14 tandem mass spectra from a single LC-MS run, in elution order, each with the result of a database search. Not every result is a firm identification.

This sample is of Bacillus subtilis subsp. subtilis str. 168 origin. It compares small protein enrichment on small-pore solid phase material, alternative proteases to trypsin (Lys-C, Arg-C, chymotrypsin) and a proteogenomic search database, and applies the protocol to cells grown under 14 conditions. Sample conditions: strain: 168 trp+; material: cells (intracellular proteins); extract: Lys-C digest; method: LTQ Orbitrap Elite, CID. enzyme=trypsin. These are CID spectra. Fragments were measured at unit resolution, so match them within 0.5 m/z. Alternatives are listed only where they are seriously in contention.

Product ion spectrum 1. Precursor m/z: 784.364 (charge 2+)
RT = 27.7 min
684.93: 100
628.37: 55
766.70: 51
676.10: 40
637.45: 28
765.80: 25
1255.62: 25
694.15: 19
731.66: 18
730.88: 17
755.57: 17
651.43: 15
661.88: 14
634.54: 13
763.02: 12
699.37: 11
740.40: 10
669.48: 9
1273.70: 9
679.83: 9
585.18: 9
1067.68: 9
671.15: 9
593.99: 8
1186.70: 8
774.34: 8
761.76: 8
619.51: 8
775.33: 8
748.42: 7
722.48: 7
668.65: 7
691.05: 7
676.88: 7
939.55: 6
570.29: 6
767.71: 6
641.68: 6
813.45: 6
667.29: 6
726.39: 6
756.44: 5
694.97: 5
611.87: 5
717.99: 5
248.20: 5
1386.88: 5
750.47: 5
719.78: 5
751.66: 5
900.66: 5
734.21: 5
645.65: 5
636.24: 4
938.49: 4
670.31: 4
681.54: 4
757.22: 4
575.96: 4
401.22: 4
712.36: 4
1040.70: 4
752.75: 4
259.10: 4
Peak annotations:
mz,ion
755.57,y7
570.29,b6
699.37,b7
813.45,b8
900.66,b9
1186.70,b12
1273.70,b13
1386.88,b14
651.43,y6-17
681.54,b7-18
939.55,b10-18
1040.70,b11-18
1255.62,b13-18
756.44,y7 iso1
Best match: LAAQGEENSGTQSIY, fairly high, 90%

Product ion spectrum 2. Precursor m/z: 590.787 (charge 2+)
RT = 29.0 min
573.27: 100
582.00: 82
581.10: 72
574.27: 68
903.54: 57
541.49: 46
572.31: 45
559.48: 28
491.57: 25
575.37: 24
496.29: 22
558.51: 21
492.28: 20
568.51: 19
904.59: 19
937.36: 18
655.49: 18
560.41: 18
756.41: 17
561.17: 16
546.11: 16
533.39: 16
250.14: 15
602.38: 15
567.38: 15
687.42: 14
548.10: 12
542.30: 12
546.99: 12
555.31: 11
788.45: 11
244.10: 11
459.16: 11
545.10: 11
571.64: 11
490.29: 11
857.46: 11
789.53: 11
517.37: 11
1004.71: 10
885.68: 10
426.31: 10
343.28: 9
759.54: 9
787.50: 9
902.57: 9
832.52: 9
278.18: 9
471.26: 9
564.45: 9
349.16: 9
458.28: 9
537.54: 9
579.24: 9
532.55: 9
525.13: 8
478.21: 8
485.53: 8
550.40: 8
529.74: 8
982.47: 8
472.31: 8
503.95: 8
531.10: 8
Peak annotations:
mz,ion
244.10,y2
343.28,y3
471.26,y4
602.38,y5
788.45,y7
903.54,y8
278.18,b2
579.24,b5
937.36,b8
250.14,a2
582.00,p-18^2+
904.59,y8 iso1
Best match: NYDSVMQVPK, high, 99%

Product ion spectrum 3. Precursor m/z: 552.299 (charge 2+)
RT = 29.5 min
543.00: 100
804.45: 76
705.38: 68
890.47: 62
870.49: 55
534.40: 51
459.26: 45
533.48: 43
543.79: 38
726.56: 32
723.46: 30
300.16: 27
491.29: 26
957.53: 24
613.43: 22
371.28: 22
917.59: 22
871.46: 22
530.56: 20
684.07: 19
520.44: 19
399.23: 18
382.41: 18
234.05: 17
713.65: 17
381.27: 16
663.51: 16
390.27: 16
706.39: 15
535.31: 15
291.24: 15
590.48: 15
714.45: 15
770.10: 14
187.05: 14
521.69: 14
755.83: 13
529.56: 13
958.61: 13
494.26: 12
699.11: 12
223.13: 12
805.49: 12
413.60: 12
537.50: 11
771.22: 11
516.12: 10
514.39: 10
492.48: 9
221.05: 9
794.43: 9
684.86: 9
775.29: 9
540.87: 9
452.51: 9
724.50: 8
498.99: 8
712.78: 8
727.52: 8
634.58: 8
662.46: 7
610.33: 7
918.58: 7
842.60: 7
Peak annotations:
mz,ion
234.05,y2
390.27,y4
491.29,y5
590.48,y6
705.38,y7
804.45,y8
917.59,y9
459.26,y9^2+
187.05,b2
300.16,b3
399.23,b4
514.39,b5
613.43,b6
870.49,b9
957.53,b10
381.27,b4-18
371.28,a4
842.60,a9
543.00,p-18^2+
492.48,y5 iso1
706.39,y7 iso1
805.49,y8 iso1
871.46,b9 iso1
918.58,y9 iso1
958.61,b10 iso1
Best match: GEIVDVTGVSK, high, 99%

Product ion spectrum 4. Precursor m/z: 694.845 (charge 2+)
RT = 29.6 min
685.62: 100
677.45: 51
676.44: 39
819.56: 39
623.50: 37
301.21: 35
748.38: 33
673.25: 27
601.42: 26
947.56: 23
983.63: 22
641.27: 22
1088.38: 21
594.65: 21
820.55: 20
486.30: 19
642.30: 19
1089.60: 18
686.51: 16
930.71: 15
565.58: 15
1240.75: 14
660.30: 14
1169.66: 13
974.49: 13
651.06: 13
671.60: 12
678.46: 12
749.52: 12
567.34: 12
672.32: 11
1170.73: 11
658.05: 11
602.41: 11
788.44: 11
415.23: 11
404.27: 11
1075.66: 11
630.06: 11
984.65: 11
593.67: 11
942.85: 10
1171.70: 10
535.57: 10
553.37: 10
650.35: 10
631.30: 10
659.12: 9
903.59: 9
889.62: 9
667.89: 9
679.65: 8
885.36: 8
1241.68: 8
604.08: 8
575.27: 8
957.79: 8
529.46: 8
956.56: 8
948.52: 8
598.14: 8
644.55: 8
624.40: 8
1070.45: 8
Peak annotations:
mz,ion
301.21,y3
415.23,y4
486.30,y5
601.42,y6
748.38,y7
819.56,y8
947.56,y9
1075.66,y10
641.27,b6
788.44,b7
903.59,b8
974.49,b9
1088.38,b10
553.37,b5-17
885.36,b8-18
956.56,b9-18
1070.45,b10-18
685.62,p-18^2+
602.41,y6 iso1
749.52,y7 iso1
820.55,y8 iso1
948.52,y9 iso1
Best match: Q[Deamidated]ALQQAFDANPGK, fairly high, 95%

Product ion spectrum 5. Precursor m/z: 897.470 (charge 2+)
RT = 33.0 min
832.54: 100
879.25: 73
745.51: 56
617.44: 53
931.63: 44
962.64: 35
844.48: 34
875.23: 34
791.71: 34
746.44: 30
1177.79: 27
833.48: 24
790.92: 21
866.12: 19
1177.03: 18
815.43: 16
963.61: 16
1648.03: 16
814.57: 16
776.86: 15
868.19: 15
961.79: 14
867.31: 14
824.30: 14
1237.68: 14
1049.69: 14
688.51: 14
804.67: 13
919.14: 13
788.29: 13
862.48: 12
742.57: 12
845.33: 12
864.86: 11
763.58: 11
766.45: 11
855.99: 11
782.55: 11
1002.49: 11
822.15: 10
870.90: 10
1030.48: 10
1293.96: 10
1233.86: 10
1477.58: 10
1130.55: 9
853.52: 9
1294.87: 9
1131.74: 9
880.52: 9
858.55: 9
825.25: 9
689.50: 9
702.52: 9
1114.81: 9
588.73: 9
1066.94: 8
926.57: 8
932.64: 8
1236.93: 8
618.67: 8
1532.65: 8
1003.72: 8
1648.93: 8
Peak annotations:
mz,ion
617.44,y6
688.51,y7
745.51,y8
832.54,y9
931.63,y10
862.48,b8
961.79,b9
1233.86,b13
814.57,y9-18
763.58,a7
746.44,y8 iso1
833.48,y9 iso1
932.64,y10 iso1
Best match: VIVSTYQAVSGAGNEAVK isolated at M+1, low, 60%; else VIVSTYQAVSGAGN[Deamidated]EAVK, very low, 10%; else VIVSTYQ[Deamidated]AVSGAGNEAVK, very low, 10%; else none of these, very low, 20%

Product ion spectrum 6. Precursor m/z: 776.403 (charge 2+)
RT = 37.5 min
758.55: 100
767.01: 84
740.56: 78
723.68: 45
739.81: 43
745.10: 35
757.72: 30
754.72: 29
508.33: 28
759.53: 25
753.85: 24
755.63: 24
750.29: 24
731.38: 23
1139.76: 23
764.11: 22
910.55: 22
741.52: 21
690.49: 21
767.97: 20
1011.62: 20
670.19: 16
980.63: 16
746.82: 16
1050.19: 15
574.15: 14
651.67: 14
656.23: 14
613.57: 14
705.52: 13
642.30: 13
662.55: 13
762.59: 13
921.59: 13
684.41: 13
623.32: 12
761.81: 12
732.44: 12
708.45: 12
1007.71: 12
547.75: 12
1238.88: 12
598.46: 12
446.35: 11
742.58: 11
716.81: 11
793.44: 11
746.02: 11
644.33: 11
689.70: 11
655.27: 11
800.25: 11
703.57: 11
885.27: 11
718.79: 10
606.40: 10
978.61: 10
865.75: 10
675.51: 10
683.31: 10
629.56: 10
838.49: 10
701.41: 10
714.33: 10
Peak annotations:
mz,ion
446.35,y4
708.45,y6
910.55,y8
1011.62,y9
1139.76,y11
1238.88,y12
642.30,b7
757.72,b8
1007.71,b10
690.49,y6-18
740.56,b8-17 or y14^2+
767.01,p-18^2+
Best match: ALEVGATN[Deamidated]SYVIDAK, high, 98%

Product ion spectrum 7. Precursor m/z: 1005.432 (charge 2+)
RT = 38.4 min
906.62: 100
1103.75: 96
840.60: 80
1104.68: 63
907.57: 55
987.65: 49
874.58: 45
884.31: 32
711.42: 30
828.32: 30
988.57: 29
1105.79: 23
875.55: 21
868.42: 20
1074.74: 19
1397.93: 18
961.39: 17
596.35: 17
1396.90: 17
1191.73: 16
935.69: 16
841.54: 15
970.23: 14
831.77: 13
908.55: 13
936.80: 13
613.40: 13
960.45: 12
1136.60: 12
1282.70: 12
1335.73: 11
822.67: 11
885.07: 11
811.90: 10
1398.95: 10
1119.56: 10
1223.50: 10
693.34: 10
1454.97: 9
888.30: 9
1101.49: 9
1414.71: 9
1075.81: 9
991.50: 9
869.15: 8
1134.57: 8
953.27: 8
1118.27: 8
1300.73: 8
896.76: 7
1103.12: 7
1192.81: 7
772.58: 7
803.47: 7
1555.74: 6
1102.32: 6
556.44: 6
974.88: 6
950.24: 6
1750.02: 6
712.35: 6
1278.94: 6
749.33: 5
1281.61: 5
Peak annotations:
mz,ion
596.35,y6
711.42,y7
874.58,y8
987.65,y9
1134.57,y10
1191.73,y11
1278.94,y12
1335.73,y13
840.60,y16^2+
884.31,y17^2+
1136.60,b11
1414.71,b13
1750.02,y17-17
1119.56,b11-17
1281.61,b12-18
1282.70,b12-17
1555.74,b15-17
712.35,y7 iso1
875.55,y8 iso1
988.57,y9 iso1
1192.81,y11 iso1
Best match: ENSPSC[Carbamidomethyl]GSGFIYN[Deamidated]GTFSGK, high, 99%

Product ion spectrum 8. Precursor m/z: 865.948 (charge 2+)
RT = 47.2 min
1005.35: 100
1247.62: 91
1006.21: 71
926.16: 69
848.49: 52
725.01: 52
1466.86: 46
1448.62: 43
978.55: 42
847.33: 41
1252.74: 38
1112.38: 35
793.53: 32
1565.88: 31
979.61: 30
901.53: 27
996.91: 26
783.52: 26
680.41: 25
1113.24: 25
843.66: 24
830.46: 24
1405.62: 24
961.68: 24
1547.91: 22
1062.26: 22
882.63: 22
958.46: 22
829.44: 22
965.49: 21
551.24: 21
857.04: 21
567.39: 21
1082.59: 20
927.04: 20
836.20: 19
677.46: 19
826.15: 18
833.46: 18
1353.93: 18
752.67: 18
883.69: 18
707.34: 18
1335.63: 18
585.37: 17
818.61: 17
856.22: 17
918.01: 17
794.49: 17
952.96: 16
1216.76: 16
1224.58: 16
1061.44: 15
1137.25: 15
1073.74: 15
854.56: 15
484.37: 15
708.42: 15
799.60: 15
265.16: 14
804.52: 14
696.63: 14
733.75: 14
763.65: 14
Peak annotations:
mz,ion
265.16,y2
707.34,y6
965.49,y8
1247.62,y11
1405.62,y13
484.37,b5
1252.74,b12
1466.86,b14
1565.88,b15
1335.63,b13-18
1547.91,b15-18
857.04,p-18^2+
Best match: VIISAPANEEDITIVM[Oxidation], high, 99%

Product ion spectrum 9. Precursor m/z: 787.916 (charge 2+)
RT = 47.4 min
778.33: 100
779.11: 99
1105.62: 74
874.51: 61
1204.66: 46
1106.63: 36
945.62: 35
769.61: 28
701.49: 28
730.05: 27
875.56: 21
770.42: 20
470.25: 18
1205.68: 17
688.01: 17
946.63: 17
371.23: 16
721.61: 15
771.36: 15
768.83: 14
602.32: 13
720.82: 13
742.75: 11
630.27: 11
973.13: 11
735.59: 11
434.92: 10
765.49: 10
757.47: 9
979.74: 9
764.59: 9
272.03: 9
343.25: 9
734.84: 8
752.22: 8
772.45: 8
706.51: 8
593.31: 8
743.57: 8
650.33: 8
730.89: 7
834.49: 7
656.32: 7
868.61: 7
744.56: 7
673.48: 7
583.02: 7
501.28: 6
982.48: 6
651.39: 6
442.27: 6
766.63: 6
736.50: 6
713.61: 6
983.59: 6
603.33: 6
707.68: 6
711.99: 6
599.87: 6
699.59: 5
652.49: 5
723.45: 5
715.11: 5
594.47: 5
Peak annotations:
mz,ion
593.31,y4
706.51,y5
874.51,y7
945.62,y8
1105.62,y9
1204.66,y10
688.01,y12^2+
272.03,b3
371.23,b4
470.25,b5
630.27,b6
701.49,b7
982.48,b10
343.25,a4
442.27,a5
602.32,a6
875.56,y7 iso1
946.63,y8 iso1
1106.63,y9 iso1
1205.68,y10 iso1
Best match: AEAVVC[Carbamidomethyl]APALFLE[Carbamidomethyl]K, medium, 65%; else none of these, very low, 35%

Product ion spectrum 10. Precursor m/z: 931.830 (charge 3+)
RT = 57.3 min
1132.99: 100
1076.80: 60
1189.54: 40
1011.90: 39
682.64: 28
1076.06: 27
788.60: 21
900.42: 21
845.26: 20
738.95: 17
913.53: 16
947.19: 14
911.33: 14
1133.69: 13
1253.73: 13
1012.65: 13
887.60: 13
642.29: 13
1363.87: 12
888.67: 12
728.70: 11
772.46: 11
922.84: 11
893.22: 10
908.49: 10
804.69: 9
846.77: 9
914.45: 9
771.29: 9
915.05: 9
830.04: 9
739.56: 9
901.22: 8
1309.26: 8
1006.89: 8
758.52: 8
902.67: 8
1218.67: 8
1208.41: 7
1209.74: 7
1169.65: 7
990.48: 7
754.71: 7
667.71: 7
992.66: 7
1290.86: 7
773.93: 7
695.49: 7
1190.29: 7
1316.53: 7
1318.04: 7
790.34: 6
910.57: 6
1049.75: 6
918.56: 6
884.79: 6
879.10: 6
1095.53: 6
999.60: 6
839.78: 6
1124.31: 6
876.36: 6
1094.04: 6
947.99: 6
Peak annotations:
mz,ion
1363.87,y12
682.64,y12^2+
738.95,y13^2+
788.60,y14^2+
918.56,y16^2+
947.19,y17^2+
1011.90,y18^2+
1076.06,y19^2+
1132.99,y20^2+
1189.54,y21^2+
642.29,b6
771.29,b7
900.42,b8
1316.53,b12
845.26,y15^2+ or b15^2+
901.22,b8 iso1
Best match: ASEQLLEEGFIVLPYTSDDVVLARK isolated at M+1, fairly high, 90%

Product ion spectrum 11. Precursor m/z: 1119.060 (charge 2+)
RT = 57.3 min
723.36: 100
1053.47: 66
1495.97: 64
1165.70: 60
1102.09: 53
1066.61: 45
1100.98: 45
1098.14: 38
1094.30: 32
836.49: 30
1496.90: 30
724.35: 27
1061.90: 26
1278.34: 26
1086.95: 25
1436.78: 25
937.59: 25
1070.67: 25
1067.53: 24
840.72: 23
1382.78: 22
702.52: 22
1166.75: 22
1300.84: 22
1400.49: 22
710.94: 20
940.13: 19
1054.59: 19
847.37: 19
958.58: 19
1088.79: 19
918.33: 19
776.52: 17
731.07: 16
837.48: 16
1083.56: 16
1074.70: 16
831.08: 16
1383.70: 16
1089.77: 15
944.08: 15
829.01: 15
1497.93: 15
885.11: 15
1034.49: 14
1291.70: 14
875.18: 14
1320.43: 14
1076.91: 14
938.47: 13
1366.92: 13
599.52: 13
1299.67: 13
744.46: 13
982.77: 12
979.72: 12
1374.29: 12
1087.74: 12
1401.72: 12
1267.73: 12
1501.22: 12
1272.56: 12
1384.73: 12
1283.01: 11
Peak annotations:
mz,ion
723.36,y6
836.49,y7
937.59,y8
1066.61,y9
1165.70,y10
1436.78,y13
958.58,b9
1299.67,b12
1053.47,b10-18
1382.78,b13-18
724.35,y6 iso1
837.48,y7 iso1
938.47,y8 iso1
1054.59,b10-18 iso1
1067.53,y9 iso1
1166.75,y10 iso1
1383.70,b13-18 iso1
Best match: DDVIEVEGTIVETLPNAM[Oxidation]FK isolated at M+1, fairly high, 90%

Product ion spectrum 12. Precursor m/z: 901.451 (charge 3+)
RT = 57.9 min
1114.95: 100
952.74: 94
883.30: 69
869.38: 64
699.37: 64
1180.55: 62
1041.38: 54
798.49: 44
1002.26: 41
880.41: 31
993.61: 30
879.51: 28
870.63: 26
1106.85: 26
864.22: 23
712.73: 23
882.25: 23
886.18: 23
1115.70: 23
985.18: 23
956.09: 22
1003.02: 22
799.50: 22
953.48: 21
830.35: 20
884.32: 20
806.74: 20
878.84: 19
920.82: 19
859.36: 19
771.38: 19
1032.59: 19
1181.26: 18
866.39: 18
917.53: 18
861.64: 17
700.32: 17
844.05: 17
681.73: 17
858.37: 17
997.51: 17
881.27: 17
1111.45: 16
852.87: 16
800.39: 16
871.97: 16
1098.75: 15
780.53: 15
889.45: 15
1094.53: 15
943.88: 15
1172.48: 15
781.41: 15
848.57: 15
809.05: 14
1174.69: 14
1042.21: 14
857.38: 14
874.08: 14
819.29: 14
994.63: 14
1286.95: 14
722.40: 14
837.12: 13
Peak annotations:
mz,ion
699.37,y5
798.49,y6
869.38,y7
997.51,y8
1111.45,y9
806.74,y13^2+
864.22,y14^2+
956.09,y16^2+
1041.38,y18^2+
1114.95,y19^2+
1180.55,y20^2+
852.87,b15^2+
952.74,b17^2+
1002.26,b18^2+
700.32,y5 iso1
799.50,y6 iso1
Best match: DNLMFGLALDEENKNQAVFTIYR isolated at M+1, low, 55%; else DNLMFGLALDEEN[Deamidated]KNQAVFTIYR, very low, 30%; else DNLMFGLALDEENKN[Deamidated]QAVFTIYR, very low, 10%

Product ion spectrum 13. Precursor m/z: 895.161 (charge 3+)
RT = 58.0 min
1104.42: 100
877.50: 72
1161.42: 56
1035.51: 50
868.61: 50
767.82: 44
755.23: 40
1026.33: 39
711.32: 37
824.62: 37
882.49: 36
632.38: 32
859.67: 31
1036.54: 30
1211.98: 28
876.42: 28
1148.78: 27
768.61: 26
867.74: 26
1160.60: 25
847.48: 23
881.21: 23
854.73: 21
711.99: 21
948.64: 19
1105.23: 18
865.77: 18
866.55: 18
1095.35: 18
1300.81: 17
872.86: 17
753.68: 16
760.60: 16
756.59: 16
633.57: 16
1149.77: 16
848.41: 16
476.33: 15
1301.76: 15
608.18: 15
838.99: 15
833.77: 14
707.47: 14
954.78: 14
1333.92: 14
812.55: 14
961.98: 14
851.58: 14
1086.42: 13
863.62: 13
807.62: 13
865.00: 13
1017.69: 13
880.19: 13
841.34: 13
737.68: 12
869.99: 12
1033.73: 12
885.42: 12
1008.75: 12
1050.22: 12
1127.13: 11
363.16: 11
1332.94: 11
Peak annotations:
mz,ion
363.16,y3
476.33,y4
632.38,y6
847.48,y8
948.64,y9
1035.51,y10
1148.78,y11
711.32,b14^2+
767.82,b15^2+
824.62,b16^2+
961.98,b19^2+
1026.33,b20^2+
1104.42,b22^2+
1160.60,b23^2+
1095.35,b22-18^2+
633.57,y6 iso1
848.41,y8 iso1
1036.54,y10 iso1
1149.77,y11 iso1
Best match: SN[Deamidated]EVPRVLNGLGIAIISTSQGVLTDK isolated at M+1, fairly high, 85%; else none of these, very low, 15%

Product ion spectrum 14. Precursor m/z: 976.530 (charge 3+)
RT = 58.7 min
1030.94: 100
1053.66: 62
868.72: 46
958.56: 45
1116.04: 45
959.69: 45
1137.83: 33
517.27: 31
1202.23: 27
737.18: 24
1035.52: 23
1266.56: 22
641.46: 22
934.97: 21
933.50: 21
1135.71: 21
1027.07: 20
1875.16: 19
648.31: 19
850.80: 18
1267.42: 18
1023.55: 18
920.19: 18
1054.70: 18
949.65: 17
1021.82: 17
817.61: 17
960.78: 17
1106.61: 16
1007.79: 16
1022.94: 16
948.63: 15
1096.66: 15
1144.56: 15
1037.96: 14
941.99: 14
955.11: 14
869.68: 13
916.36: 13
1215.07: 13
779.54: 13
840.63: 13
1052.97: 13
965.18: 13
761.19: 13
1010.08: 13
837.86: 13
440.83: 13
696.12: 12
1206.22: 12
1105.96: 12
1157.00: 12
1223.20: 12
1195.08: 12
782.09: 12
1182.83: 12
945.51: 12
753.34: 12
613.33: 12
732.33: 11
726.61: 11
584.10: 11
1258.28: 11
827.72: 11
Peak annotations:
mz,ion
517.27,y5
1053.66,y10
1030.94,y20^2+
1116.04,y22^2+
1144.56,y23^2+
641.46,b6
868.72,b9
761.19,b16^2+
817.61,b17^2+
1875.16,b19
1157.00,b23^2+
1206.22,b24^2+
1021.82,y20-18^2+
840.63,a9
1035.52,y10-18 or b21-18^2+
869.68,b9 iso1
1054.70,y10 iso1
Best match: SEVLVLGGIPGQGDVVLLQPDQPVPN[Deamidated]GTK, medium, 65%; else none of these, very low, 35%